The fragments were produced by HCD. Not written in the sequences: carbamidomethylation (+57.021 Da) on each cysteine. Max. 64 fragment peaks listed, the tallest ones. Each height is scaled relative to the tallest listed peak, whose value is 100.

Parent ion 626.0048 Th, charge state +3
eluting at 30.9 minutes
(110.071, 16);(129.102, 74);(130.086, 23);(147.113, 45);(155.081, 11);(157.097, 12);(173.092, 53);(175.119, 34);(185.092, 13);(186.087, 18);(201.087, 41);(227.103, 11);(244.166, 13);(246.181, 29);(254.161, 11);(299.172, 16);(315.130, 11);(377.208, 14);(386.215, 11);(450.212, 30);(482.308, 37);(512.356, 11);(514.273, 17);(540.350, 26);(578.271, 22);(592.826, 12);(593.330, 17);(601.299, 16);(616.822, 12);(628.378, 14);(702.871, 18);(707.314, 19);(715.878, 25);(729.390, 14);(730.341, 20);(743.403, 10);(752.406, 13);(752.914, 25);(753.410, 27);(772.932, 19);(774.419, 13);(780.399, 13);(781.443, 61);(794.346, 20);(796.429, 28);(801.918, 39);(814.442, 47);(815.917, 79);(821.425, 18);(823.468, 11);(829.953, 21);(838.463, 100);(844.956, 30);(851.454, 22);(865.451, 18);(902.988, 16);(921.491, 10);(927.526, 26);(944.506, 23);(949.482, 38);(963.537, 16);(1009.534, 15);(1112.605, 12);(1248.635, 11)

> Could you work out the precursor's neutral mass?
1874.993 Da, where the mass equals 3 times (m/z − 1.00728).

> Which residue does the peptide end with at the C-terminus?
K = lysine.

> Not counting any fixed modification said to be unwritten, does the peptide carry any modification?
None.

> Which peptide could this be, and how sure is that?
AENPRPVGQLADRPEVK (prob. 0.99)

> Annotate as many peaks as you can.
y1 (147.113); y2 (246.181); y5 (628.378); y6 (743.403); y7 (814.442); y8 (927.526); y10 (1112.605); y14²⁺ (781.443); y15²⁺ (838.463); y16²⁺ (902.988); b2 (201.087); b3 (315.130); b8 (821.425); b9 (949.482); b12 (1248.635); b13²⁺ (702.871); b15²⁺ (815.917); b16²⁺ (865.451); y1-H2O (129.102); y1-NH3 (130.086); y7-H2O (796.429); y14-NH3²⁺ (772.932); y15-NH3²⁺ (829.953); a2 (173.092); a9 (921.491); VG internal (157.097); GQ internal (186.087); PE internal (227.103); PR internal (254.161); GQL internal (299.172)

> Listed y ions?
y1, y2, y5, y6, y7, y8, y10, y14, y15 and y16.